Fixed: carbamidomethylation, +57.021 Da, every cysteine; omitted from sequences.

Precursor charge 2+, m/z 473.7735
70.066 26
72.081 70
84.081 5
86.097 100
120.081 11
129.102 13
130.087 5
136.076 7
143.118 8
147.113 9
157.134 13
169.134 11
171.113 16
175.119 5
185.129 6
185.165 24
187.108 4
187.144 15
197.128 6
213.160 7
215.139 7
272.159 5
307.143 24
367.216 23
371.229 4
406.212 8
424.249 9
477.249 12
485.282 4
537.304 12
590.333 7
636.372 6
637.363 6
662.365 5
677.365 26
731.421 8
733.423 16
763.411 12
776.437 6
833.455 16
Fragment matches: y(1)+ +K 147.113; y(2)+ +C 307.143; y(3)+ +V 406.212; y(4)+ +A 477.249; y(5)+ +L 590.333; y(6)+ +S 677.365; y(7)+ +V 776.437; y(8)+ +G 833.455; b(2)+ +LG 171.113; y(1)-H2O+ 129.102; y(1)-NH3+ 130.087; a(2)+ 143.118; int LA-CO 157.134; int LA 185.129; int VS 187.108; int SLA 272.159; int VSLA 371.229; immonium V 72.081; immonium K-NH3 84.081; immonium L/I 86.097
Putative peptide: LGVSLAVCK
Match probability: 99%
Competing matches: none found
Mods: only the fixed ones
Elemental formula: C41H75N11O12S
Monoisotopic mass: 945.5317 Da
Precursor error: +0.7 ppm
Matched intensity: 62%
Backbone bonds with an ion: 8 of 8
Residues whose order the peaks leave open: none

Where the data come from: The sample was obtained from Homo sapiens. Sample details: run type: fraction series; strain: Hep3B; material: cells; health: hepatocellular carcinoma; method: Q Exactive, data-dependent LC-MS/MS; fraction: fraction 11. Fragmentation: HCD.